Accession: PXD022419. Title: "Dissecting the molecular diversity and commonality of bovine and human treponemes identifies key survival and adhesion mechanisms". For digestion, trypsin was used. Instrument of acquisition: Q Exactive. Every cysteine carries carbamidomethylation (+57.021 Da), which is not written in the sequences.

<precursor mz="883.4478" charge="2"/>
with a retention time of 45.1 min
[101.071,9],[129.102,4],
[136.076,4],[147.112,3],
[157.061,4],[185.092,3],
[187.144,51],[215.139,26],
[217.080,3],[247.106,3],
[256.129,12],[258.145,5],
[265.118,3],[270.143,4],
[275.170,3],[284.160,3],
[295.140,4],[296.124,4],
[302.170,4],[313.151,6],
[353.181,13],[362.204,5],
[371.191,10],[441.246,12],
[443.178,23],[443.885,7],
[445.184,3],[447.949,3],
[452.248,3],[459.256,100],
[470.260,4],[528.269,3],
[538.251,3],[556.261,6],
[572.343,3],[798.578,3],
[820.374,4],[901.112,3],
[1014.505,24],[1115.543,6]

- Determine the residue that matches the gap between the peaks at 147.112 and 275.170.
  Observed 128.058, residue mass 128.059, matched to glutamine (Q).

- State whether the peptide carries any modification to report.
  No reportable modification.

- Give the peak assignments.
  y1 +K at 147.112, y2 +Q at 275.170, y3 +S at 362.204, y4 +P at 459.256, y5 +I at 572.343, y9 at 1014.505, y10 +T at 1115.543, b2 +TL at 215.139, b3 +S at 302.170, y1-H2O at 129.102, y2-NH3 at 258.145, y4-H2O at 441.246, b3-H2O at 284.160, b4-H2O at 371.191, b5-H2O at 470.260, a2 at 187.144, int PS at 185.092, int SE at 217.080, int YT-H2O at 247.106, int YT at 265.118, int PSQ-H2O at 295.140, int PSQ at 313.151, int PSEE at 443.178, int PSEEI at 556.261, imm Q at 101.071, imm Y at 136.076

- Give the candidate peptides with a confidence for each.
  TLSSVYTPSEEIPSQK
Assignment confidence: 0.99